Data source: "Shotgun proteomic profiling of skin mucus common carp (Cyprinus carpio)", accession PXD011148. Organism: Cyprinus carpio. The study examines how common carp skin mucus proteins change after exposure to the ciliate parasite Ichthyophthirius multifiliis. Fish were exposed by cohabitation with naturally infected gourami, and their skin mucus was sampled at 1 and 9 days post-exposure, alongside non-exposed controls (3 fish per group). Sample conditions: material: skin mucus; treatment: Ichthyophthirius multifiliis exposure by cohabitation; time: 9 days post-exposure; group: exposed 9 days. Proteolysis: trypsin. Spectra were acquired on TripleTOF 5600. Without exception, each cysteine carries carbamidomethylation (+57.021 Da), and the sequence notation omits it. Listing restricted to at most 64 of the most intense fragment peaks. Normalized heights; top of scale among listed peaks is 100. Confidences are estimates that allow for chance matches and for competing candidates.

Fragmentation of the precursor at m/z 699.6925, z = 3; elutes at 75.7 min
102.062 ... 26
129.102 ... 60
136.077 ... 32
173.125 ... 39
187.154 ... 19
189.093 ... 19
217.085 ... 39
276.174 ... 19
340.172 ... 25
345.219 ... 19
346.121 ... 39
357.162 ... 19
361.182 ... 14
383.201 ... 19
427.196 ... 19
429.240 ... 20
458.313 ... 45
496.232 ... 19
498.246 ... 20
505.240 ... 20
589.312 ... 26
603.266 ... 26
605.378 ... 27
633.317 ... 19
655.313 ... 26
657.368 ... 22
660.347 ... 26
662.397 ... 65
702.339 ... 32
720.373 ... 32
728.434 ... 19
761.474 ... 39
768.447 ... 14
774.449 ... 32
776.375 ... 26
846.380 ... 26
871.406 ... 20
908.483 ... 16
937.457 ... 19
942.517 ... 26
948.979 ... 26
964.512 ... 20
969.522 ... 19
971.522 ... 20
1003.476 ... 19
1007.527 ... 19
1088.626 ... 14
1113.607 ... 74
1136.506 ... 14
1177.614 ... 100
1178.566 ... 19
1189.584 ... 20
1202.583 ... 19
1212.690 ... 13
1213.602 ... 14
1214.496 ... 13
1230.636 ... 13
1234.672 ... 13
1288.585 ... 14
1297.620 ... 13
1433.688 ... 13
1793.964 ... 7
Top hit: SLSEEFKVPDGM(ox)VGFIIGR 90%
Modifications: oxidation on M12 | Molecular formula: C94H149N23O29S | Monoisotopic mass: 2096.0612 Da | Error: -2.6 ppm | Matched intensity: 28% | Cleavages seen: 7 of 18 | Measured neutral mass: 2096.056 Da
Peak annotations: 458.313 = y4; 605.378 = y5; 662.397 = y6; 761.474 = y7; 1177.614 = y11; 589.312 = y11 2+; 948.979 = y17 2+; 1189.584 = b11; 1113.607 = y11-CH4SO; 1212.690 = y12-CH4SO